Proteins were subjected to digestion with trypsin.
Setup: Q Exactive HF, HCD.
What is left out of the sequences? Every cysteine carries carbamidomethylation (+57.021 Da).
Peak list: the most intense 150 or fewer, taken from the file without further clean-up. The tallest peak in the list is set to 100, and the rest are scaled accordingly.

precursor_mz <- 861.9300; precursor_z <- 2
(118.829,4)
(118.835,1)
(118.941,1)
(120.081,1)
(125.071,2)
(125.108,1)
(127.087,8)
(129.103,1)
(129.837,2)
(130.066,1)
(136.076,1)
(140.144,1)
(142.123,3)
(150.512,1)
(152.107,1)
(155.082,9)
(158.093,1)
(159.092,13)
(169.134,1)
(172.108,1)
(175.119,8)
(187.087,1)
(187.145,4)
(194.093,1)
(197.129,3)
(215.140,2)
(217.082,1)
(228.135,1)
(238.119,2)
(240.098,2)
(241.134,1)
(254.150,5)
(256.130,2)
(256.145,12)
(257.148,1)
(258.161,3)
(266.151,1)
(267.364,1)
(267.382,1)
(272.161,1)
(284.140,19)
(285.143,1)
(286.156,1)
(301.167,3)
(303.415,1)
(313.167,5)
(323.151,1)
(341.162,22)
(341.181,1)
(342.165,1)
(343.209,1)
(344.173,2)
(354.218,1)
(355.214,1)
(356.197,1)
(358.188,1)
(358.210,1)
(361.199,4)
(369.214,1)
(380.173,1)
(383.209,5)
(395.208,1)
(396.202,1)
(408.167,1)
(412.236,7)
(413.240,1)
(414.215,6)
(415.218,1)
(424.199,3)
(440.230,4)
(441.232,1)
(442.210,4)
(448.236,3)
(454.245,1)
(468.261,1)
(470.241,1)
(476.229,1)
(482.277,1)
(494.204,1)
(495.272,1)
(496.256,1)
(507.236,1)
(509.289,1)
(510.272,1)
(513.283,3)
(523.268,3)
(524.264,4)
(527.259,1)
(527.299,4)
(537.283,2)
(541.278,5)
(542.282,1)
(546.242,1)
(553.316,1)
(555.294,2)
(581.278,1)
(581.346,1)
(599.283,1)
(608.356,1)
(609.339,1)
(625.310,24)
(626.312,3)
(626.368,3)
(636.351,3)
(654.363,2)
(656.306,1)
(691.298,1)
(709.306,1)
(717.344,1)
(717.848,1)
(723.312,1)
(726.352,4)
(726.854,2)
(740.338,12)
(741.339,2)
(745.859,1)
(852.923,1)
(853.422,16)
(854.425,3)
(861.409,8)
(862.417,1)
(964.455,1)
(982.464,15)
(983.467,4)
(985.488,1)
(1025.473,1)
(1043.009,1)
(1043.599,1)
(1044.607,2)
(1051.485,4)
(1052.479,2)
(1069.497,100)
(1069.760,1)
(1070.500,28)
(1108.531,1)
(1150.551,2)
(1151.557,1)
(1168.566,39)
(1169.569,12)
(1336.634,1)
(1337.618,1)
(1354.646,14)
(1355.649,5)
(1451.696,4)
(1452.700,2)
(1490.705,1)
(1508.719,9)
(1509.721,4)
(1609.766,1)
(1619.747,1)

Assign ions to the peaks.
- y_1 +R, 175.119
- y_2 +W, 361.199
- y_3 +Y, 524.264
- y_4 +T, 625.310
- y_5 +D, 740.338
- y_6 +L, 853.422
- y_7 +E, 982.464
- y_8 +S, 1069.497
- y_9 +V, 1168.566
- y_10 +W, 1354.646
- y_11 +P, 1451.696
- y_11^2, 726.352
- y_12 +G, 1508.719
- y_13 +T, 1609.766
- b_2 +LT, 215.140
- b_3 +G, 272.161
- b_4 +P, 369.214
- b_5 +W, 555.294
- b_6 +V, 654.363
- y_1-17, 158.093
- y_2-17, 344.173
- y_3-17, 507.236
- y_5-17, 723.312
- y_7-18, 964.455
- y_8-18, 1051.485
- y_9-18, 1150.551
- y_10-18, 1336.634
- y_10-17, 1337.618
- y_11-18^2, 717.344
- y_12-18, 1490.705
- y_12-18^2, 745.859
- b_2-18, 197.129
- b_3-18, 254.150
- b_5-18, 537.283
- b_6-18, 636.351
- a_2, 187.145
- a_5, 527.299
- a_6, 626.368
- prec-18^2, 852.923
- internal GP-28, 127.087
- internal GP, 155.082
- internal SE, 217.082
- internal TGP-18, 238.119
- internal TGP, 256.130
- internal PW-28, 256.145
- internal WV-28, 258.161
- internal PW, 284.140
- internal WV, 286.156
- internal GPW, 341.162
- internal PWV, 383.209
- internal GPWV, 440.230
- internal TGPW, 442.210
- internal PWVS, 470.241
- internal PWVSE, 599.283
- immonium Y, 136.076
- immonium W, 159.092
- internal PW-28 13C, 257.148
- internal PW 13C, 285.143
- internal GPW 13C, 342.165
- internal GPWV 13C, 441.232
- y_4 13C, 626.312
- y_11-18^2 13C, 717.848
- y_11^2 13C, 726.854
- y_5 13C, 741.339
- y_6 13C, 854.425
- y_7 13C, 983.467
- y_8 13C, 1070.500
- y_9-18 13C, 1151.557
- y_9 13C, 1169.569
- y_10 13C, 1355.649
- y_11 13C, 1452.700
- y_12 13C, 1509.721

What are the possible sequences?
1. LTGPWVSELDTYWR	very strong

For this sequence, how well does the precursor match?
With a calculated m/z of 861.9279, the error comes to +2.4 ppm.

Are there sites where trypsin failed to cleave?
It has none.

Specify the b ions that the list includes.
b2, b3, b4, b5 and b6.

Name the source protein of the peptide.
STAS domain-containing protein (NITINOP_0168, A0A0S4KPN6), residues 23 to 36.